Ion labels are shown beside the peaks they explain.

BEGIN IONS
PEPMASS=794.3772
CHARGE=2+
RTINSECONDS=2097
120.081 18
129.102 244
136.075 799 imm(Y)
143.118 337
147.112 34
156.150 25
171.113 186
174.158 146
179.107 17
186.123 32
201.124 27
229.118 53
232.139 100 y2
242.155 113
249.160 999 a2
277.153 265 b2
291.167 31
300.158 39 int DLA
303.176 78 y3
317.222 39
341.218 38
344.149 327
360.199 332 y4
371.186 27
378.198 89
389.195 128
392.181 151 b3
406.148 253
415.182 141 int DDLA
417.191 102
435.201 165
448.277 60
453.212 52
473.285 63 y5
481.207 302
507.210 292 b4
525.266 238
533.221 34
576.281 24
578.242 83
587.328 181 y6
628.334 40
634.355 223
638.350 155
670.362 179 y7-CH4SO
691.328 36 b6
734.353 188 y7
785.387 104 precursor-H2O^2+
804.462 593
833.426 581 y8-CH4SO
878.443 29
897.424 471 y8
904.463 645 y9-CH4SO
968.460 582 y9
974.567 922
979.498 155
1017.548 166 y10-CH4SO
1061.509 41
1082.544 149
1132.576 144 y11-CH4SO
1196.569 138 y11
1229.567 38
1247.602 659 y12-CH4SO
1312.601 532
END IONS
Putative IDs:
- YIDDLAYM[Oxidation]NIGAGR: 99%
Modifications: oxidation on M8; Molecular formula: C69H106N18O23S; Monoisotopic mass: 1586.7399 Da; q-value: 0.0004; Specificity: one end was not made by the enzyme

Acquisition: Enzymatic digestion was performed using trypsin.